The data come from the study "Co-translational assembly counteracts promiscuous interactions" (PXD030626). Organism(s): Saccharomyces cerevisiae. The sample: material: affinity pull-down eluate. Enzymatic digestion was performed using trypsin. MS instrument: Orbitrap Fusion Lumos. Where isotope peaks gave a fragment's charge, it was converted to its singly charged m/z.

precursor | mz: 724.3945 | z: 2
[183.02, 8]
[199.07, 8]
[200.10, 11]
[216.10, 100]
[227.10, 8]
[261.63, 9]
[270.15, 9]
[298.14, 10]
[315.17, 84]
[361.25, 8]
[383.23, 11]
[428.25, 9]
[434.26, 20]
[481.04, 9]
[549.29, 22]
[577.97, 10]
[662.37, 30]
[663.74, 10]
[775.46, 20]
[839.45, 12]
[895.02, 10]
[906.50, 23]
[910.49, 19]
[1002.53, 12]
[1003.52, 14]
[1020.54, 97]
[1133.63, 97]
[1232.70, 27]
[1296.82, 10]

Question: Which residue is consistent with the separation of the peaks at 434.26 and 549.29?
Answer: Gap: 115.03 | Match: aspartate (D) | Residue mass: 115.03

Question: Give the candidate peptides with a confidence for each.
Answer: TNVINMLLDSISK (very high, 99%)

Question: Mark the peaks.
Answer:
* 216.10 = b2
* 1020.54 = y9
* 1133.63 = y10
* 315.17 = b3
* 662.37 = y6
* 1232.70 = y11
* 906.50 = y8
* 549.29 = y5
* 775.46 = y7
* 434.26 = y4
* 1003.52 = y9-NH3
* 1002.53 = y9-H2O
* 298.14 = b3-NH3
* 428.25 = b4
* 199.07 = b2-NH3

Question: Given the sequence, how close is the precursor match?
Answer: Since the calculated m/z is 724.3949, the error works out to -0.5 ppm.

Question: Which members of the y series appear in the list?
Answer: y4, y5, y6, y7, y8, y9, y10 and y11.